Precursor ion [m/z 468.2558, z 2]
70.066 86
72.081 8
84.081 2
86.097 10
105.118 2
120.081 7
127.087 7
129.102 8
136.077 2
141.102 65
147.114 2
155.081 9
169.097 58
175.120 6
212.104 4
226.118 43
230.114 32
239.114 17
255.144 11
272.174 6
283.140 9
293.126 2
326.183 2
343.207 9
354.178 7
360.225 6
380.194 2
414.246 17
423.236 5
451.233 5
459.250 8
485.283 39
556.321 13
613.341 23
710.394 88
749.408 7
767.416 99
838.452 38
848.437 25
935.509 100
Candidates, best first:
- PAGPGAAAAPR	99%
Precursor error: -1.5 ppm | Share of listed intensity explained: 85% | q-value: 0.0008
What each peak is: 70.07 [imm(P)], 127.09 [int GP-CO], 141.10 [a2], 155.08 [int GP], 169.10 [b2], 175.12 [y1], 212.10 [int GPG], 226.12 [b3], 255.14 [y2-NH3], 272.17 [y2], 283.14 [int AGPG], 326.18 [y3-NH3], 343.21 [y3], 380.19 [b5], 414.25 [y4], 423.24 [a6], 451.23 [b6], 459.25 [parent-H2O++], 485.28 [y5], 556.32 [y6], 613.34 [y7], 710.39 [y8], 767.42 [y9], 838.45 [y10], 935.51 [parent]

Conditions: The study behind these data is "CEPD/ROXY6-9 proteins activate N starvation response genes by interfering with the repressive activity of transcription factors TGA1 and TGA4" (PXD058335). The sample originates from Arabidopsis thaliana. Sample details: strain: Col-0; material: root; treatment: biotin 150 µM, 1 h; extract: streptavidin pull-down of biotinylated proteins. Proteolysis was carried out with trypsin. Run on Q Exactive HF. Charge deconvolution was applied to those fragments whose charge was readable.